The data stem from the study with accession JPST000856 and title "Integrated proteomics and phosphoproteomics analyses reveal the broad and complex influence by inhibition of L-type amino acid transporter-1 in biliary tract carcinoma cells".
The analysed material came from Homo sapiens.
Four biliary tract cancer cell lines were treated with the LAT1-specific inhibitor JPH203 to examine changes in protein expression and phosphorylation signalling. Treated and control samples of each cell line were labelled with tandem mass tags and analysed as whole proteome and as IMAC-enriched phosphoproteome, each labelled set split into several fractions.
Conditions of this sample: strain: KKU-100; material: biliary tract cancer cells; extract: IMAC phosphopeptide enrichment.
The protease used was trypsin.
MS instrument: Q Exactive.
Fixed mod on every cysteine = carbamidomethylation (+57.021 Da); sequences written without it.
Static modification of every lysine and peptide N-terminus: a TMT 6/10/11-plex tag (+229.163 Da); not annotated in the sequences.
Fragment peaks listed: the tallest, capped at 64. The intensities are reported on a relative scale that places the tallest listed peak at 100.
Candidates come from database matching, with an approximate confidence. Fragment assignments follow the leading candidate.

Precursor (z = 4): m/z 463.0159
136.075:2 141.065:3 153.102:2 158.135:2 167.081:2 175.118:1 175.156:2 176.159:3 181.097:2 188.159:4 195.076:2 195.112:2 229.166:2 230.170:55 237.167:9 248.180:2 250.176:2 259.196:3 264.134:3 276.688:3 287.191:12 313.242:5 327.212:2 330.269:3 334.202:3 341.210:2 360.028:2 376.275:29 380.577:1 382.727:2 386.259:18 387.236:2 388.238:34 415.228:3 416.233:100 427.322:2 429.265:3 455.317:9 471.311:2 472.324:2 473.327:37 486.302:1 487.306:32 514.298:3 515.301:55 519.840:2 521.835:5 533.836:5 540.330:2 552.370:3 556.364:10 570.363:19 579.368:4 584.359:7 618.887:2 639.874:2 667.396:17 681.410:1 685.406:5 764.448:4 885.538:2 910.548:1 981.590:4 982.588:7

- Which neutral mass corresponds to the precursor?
  1848.034 Da, found by subtracting 1.00728 from the m/z and multiplying the difference by 4.

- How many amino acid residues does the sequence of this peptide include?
  Its length is 10 residues.

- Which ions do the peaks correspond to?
  y1 376.275; y2 473.327; y2++ 237.167; b1 287.191; b2 416.233; b3 515.301; b6++ 533.836; y2-H2O 455.317; y3-H3PO4 556.364; y4-H3PO4 685.406; y5-H3PO4++ 521.835; y6-H3PO4++ 570.363; y7-H3PO4++ 618.887; b8-H3PO4++ 639.874; a1 259.196; a2 388.238; a3 487.306; PP internal 195.112; PPK internal 552.370; PKE internal 584.359; PPKE internal 681.410; cleaved tag 230.170

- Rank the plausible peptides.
  1. GEVPPKET(ph)PK, probability 99%

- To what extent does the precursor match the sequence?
  Theory gives m/z 463.0164; the error is then -1.2 ppm.

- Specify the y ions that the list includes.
  y1 and y2.

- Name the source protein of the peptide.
  MARCKS-related protein (MARCKSL1, P49006), residues 78 to 87.

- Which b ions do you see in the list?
  b1, b2, b3 and b6.